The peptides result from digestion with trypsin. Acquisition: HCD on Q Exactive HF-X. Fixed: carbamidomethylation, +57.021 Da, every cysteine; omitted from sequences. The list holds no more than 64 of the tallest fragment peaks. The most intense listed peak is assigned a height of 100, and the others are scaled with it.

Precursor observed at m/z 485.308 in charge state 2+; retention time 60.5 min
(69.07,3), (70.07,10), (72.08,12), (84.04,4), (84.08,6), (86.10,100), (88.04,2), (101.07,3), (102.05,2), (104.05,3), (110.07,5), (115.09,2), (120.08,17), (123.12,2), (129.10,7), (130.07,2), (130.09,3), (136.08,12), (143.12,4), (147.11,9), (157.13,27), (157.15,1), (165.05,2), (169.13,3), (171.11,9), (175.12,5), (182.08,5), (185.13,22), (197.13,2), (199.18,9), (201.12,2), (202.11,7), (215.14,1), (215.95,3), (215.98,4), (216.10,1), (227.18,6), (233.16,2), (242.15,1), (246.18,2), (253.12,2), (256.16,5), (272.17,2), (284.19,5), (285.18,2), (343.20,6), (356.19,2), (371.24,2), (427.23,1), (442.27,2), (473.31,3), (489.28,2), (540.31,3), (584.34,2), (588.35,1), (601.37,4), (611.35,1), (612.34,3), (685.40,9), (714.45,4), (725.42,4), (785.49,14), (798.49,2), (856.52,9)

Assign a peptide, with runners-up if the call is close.
IAALQNLVK [99%]

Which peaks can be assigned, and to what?
72.08 (Imm-V) | 84.04 (Imm-Q-NH3) | 84.08 (Imm-K-NH3) | 86.10 (Imm-L/I) | 101.07 (Imm-Q) | 129.10 (y1-H2O) | 130.09 (y1-NH3) | 147.11 (y1) | 157.13 (a2) | 185.13 (b2) | 242.15 (internal LQ) | 246.18 (y2) | 256.16 (b3) | 356.19 (internal LQN) | 473.31 (y4) | 584.34 (y5-NH3) | 601.37 (y5) | 611.35 (b6) | 714.45 (y6) | 785.49 (y7) | 856.52 (y8)

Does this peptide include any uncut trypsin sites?
It has none.

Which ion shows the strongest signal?
m/z 86.10 is identified as Imm-L/I, representing the immonium ion of leucine or isoleucine.